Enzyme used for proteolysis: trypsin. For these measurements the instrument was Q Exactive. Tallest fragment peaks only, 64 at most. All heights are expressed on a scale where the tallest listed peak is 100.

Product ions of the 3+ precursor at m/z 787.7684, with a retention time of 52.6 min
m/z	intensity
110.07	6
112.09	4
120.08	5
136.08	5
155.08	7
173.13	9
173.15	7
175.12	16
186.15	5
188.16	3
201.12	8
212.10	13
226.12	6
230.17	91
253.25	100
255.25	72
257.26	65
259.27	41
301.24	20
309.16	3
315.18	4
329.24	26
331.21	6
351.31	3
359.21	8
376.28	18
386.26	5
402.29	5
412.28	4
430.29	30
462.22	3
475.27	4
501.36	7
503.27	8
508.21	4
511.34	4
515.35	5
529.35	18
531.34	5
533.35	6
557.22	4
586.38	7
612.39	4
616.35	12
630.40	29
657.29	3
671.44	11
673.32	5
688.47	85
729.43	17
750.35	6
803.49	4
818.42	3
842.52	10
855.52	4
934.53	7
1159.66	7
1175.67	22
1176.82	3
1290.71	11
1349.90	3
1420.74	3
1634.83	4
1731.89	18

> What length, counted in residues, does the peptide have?
A total of 18 residues.

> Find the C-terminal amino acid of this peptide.
Residue: lysine (K).

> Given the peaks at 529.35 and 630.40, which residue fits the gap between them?
A gap of 101.05 fits threonine (T), residue mass 101.05.

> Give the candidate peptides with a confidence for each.
[TMT6plex]-VTVTPGATDDQIMDGVRK[TMT6plex]
Estimated probability: 99%

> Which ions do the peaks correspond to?
Imm-R-NH3: 112.09
internal PGA: 226.12
tag ion: 230.17
a1: 301.24
b1: 329.24
y1: 376.28
a2: 402.29
b2-H2O: 412.28
b2: 430.29
a3: 501.36
b3-H2O: 511.34
y2-NH3: 515.35
b3: 529.35
internal PGATDD: 557.22
b4-H2O: 612.39
b4: 630.40
y4-NH3: 671.44
y4: 688.47
y5: 803.49
b7: 855.52
y6: 934.53
y8: 1175.67
y9: 1290.71
y13: 1634.83
y14: 1731.89

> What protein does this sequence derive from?
Albumin-2 (P08688, Pisum sativum), residues 198 to 215 (shared; other genes: 1).

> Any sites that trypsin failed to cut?
1 altogether: after R17.

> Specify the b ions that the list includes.
b1, b2, b3, b4 and b7.